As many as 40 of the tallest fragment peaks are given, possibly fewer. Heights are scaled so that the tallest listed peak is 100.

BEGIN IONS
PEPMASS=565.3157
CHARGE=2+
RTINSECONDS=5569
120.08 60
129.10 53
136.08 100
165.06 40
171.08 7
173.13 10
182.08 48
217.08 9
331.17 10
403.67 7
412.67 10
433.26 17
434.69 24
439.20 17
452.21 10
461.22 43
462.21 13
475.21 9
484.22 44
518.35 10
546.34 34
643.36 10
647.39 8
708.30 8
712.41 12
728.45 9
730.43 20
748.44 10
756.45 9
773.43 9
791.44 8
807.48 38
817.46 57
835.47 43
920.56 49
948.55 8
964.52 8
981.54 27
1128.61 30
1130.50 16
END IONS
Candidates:
* RLYITTSLY 0.99
Calculated monoisotopic mass: 1128.6179 Da | Mass error: -0.9 ppm | Explained intensity: 46% | Cleavages seen: 6 of 8 | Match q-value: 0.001 | From protein: Methanethiol oxidase (SELENBP1, Q13228) | Location: 398-406
Marked peaks: immonium Y = 136.08, y1 = 182.08, b3 = 433.26, a4 = 518.35, b4 = 546.34, b5 = 647.39, b6-H2O = 730.43, b6 = 748.44, a7 = 807.48, b7-H2O = 817.46, b7 = 835.47, a8 = 920.56, b8 = 948.55

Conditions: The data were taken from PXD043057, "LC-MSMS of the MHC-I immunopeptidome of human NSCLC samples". The analysed material came from Homo sapiens. Recorded for this sample: material: lung tumor tissue; clinical group: non-small cell lung carcinoma; extract: MHC class I immunoprecipitation (W6/32), eluted peptides. Enzyme field: none; sample not digested. Instrument used: orbitrap.